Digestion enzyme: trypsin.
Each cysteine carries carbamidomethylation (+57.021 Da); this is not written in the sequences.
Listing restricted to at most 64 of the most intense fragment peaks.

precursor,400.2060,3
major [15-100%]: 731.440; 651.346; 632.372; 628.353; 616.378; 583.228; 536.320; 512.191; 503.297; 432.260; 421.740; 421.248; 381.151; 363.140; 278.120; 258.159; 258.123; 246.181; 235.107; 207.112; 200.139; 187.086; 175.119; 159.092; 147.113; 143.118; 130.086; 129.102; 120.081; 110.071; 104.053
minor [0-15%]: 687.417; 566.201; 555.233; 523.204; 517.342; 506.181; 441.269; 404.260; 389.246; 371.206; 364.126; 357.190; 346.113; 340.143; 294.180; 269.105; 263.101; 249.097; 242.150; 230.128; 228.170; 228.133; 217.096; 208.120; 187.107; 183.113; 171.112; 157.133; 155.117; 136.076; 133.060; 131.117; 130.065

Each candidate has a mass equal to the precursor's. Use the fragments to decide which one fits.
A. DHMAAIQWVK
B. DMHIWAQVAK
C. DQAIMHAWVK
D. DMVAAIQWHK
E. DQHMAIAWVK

Candidate E: DQHMAIAWVK.

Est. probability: 99%
Ion assignments: 104.05 [Imm-M], 110.07 [Imm-H], 129.10 [y(1)-H2O], 130.09 [y(1)-NH3], 147.11 [y(1)], 159.09 [Imm-W], 208.12 [y(3)-NH3++], 228.17 [y(2)-H2O], 230.13 [internal AW-CO], 246.18 [y(2)], 258.12 [internal AW], 269.11 [internal HM], 340.14 [b(6)-NH3++], 357.19 [internal AWV], 363.14 [b(3)-H2O], 364.13 [b(3)-NH3], 371.21 [internal IAW], 381.15 [b(3)], 432.26 [y(3)], 503.30 [y(4)], 512.19 [b(4)], 555.23 [a(5)], 566.20 [b(5)-NH3], 583.23 [b(5)], 616.38 [y(5)], 687.42 [y(6)]
Another precursor seems to contribute: NLLQVDLTKR, 3+, precursor 400.57. Ions: 175.12 [y(1)], 228.13 [b(2)], 404.26 [y(3)], 517.34 [y(4)], 632.37 [y(5)], 731.44 [y(6)]